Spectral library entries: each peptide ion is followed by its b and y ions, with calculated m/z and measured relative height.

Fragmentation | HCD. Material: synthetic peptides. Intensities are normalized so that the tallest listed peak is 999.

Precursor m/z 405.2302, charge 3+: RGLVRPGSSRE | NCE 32
* 632.300,999 = y6
* 291.695,568 = b5++
* 529.291,438 = y10++
* 327.214,368 = b3
* 535.247,342 = y5
* 426.282,314 = b4
* 316.654,229 = y6++
* 455.764,190 = b9++
* 148.060,172 = y1
* 478.226,110 = y4
* 444.238,105 = y8++
* 500.780,76 = y9++
* 412.248,63 = b8++

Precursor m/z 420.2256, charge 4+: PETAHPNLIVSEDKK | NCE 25
* 430.717,999 = b8++
* 606.309,526 = y5
* 487.259,303 = b9++
* 374.175,200 = b7++
* 381.552,199 = y10+++
* 705.378,166 = y6
* 303.658,131 = y5++
* 536.246,116 = b5
* 519.277,109 = y4
* 275.208,105 = y2
* 390.235,96 = y3
* 860.426,85 = b8
* 138.108,67 = y2++
* 571.824,60 = y10++
* 536.793,57 = b10++
* 227.103,54 = b2
* 268.627,49 = b5++
* 353.193,47 = y6++
* 484.600,41 = y13+++
* 147.113,40 = y1
* 973.510,36 = b9
* 195.621,34 = y3++
* 399.187,24 = b4
* 527.614,22 = y14+++
* 702.344,18 = b13++
* 328.150,18 = b3
* 523.298,17 = y9++
* 511.263,11 = b14+++
* 818.462,11 = y7
* 580.309,11 = b11++
* 409.735,10 = y7++
* 260.142,8 = y4++
* 349.201,6 = y9+++
* 427.238,5 = y11+++

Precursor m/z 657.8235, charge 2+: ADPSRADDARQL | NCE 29
* 564.791,999 = y10++
* 487.299,170 = y4
* 828.348,95 = b8
* 602.326,27 = y5
* 528.247,24 = b10++
* 713.321,23 = b7
* 592.276,11 = b11++
* 132.102,11 = y1
* 788.390,11 = y7
* 527.257,10 = b5
* 187.071,8 = b2

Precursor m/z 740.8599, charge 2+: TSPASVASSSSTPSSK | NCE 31
* 938.443,999 = y10
* 418.230,575 = y4
* 867.405,479 = y9
* 1124.543,379 = y12
* 1037.511,319 = y11
* 780.373,185 = y8
* 357.177,164 = b4
* 286.140,149 = b3
* 444.209,137 = b5
* 543.277,108 = b6
* 606.309,92 = y6
* 147.113,78 = y1
* 234.145,72 = y2

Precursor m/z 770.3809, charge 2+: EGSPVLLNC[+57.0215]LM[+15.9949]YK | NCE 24
* 633.833,999 = y10++
* 844.369,428 = y6
* 957.453,397 = y7
* 1070.537,370 = y8
* 470.225,122 = b5
* 583.309,112 = b6
* 677.349,112 = y11++
* 730.326,102 = y5
* 1266.658,89 = y10
* 310.176,85 = y2
* 457.212,81 = y3
* 696.393,76 = b7
* 274.103,60 = b3
* 1169.606,47 = y9
* 570.296,46 = y4
* 147.113,39 = y1
* 187.071,26 = b2
* 535.772,24 = y8++
* 371.156,18 = b4
* 810.436,11 = b8
* 1230.586,10 = b11
* 585.307,8 = y9++
* 1083.550,7 = b10
* 1393.649,6 = b12
* 970.466,5 = b9
* 1353.691,4 = y11
* 705.860,4 = y12++
* 479.230,2 = y7++

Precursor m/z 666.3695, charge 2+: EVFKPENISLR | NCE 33
* 828.457,999 = y7
* 229.118,120 = b2
* 956.552,92 = y8
* 478.780,83 = y8++
* 1103.621,67 = y9
* 602.362,60 = y5
* 414.732,49 = y7++
* 175.119,43 = y1
* 731.405,33 = y6
* 552.314,29 = y9++
* 375.235,20 = y3
* 376.187,17 = b3
* 488.319,11 = y4
* 601.848,10 = y10++
* 601.334,6 = b5
* 504.282,6 = b4
* 288.203,5 = y2

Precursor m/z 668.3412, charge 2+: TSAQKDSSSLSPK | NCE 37
* 244.166,999 = y2
* 820.405,638 = y8
* 948.500,540 = y9
* 705.378,336 = y7
* 147.113,332 = y1
* 331.198,322 = y3
* 189.087,302 = b2
* 617.817,105 = y12++
* 574.301,97 = y11++
* 388.183,67 = b4
* 474.753,65 = y9++
* 1147.595,59 = y11
* 260.124,57 = b3

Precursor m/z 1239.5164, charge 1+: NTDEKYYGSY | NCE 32
* 460.167,999 = b4
* 751.326,962 = b6
* 216.098,895 = b2
* 331.125,310 = b3
* 588.262,285 = b5
* 780.356,151 = y6
* 914.389,149 = b7

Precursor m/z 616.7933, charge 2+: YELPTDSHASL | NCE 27
* 293.113,999 = b2
* 827.389,913 = y8
* 940.473,264 = y9
* 470.740,209 = y9++
* 414.198,209 = y8++
* 406.197,149 = b3
* 730.337,59 = y7
* 514.262,45 = y5
* 1069.516,32 = y10
* 629.289,28 = y6
* 427.230,28 = y4
* 219.134,18 = y2
* 132.102,9 = y1
* 551.246,6 = b10++
* 1014.453,6 = b9
* 507.730,5 = b9++
* 1101.485,4 = b10
* 290.171,4 = y3
* 503.250,3 = b4

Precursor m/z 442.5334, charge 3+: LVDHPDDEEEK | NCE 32
* 861.347,999 = y7
* 147.113,611 = y1
* 499.707,237 = y8++
* 649.268,237 = y5
* 606.754,233 = y10++
* 534.241,198 = y4
* 276.155,175 = y2
* 557.220,125 = y9++
* 764.294,106 = y6
* 431.177,80 = y7++

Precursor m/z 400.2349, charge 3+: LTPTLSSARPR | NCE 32
* 492.783,999 = y9++
* 444.257,910 = y8++
* 393.733,383 = y7++
* 215.139,200 = b2
* 337.191,103 = y6++
* 673.374,102 = y6
* 272.172,85 = y2
* 175.119,64 = y1
* 786.458,50 = y7
* 543.307,44 = y10++
* 586.342,40 = y5
* 887.506,38 = y8
* 499.310,19 = y4
* 293.675,19 = y5++
* 312.192,11 = b3
* 428.273,11 = y3
* 250.159,6 = y4++
* 413.239,4 = b4
* 512.793,3 = b10++
* 771.425,2 = b8
* 214.640,1 = y3++

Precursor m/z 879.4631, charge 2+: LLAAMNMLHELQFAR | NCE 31
* 900.469,999 = y7
* 766.379,690 = y13++
* 1013.553,633 = y8
* 1258.636,565 = y10
* 227.175,455 = b2
* 763.410,444 = y6
* 730.860,398 = y12++
* 298.213,391 = b3
* 1389.677,313 = y11
* 1144.593,307 = y9
* 695.342,307 = y11++
* 634.367,300 = y5
* 822.921,278 = y14++
* 369.250,238 = b4
* 1531.751,210 = y13
* 521.283,210 = y4
* 1460.714,174 = y12
* 629.822,171 = y10++
* 175.119,167 = y1
* 393.224,159 = y3
* 745.374,107 = b7
* 1124.559,100 = b10
* 995.516,90 = b9
* 614.333,79 = b6
* 246.156,75 = y2
* 1237.643,67 = b11
* 450.738,56 = y7++
* 1365.702,53 = b12
* 572.800,45 = y9++
* 500.290,27 = b5
* 858.458,18 = b8
* 507.280,17 = y8++